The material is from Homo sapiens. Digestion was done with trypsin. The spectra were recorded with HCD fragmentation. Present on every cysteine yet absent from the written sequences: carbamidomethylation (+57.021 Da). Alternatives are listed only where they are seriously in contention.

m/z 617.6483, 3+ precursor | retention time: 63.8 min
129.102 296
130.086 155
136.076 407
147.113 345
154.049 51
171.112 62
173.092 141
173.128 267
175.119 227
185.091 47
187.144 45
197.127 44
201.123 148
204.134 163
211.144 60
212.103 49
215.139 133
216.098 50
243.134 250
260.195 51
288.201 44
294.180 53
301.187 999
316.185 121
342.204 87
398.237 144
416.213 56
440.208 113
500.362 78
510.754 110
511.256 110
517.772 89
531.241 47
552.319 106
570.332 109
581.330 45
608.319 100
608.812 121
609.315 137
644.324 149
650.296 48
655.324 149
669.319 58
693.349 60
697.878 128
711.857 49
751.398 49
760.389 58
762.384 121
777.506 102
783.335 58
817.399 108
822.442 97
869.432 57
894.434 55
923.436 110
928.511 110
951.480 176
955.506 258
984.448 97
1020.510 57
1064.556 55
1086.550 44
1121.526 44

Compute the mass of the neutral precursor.
The value is 1849.923 Da, the product of (m/z − 1.00728) and 3.

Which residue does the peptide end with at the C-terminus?
K (lysine).

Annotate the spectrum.
y1-H2O 129.10 | y1-NH3 130.09 | y1 147.11 | a2 173.13 | b2 201.12 | y2 204.13 | y3 301.19 | internal ILD 342.20 | y4 416.21 | b8-NH3(2+) 440.21 | y5 531.24 | y6 644.32 | internal PTILDD 655.32 | y15-NH3(2+) 817.40 | y16(2+) 869.43 | y9 955.51 | y10 1086.55

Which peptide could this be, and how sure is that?
LSQTPTHMPTILDDPGK
ID confidence: firm
Also possible: -

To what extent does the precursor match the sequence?
Referenced to the computed m/z of 617.6487, the error is -0.7 ppm.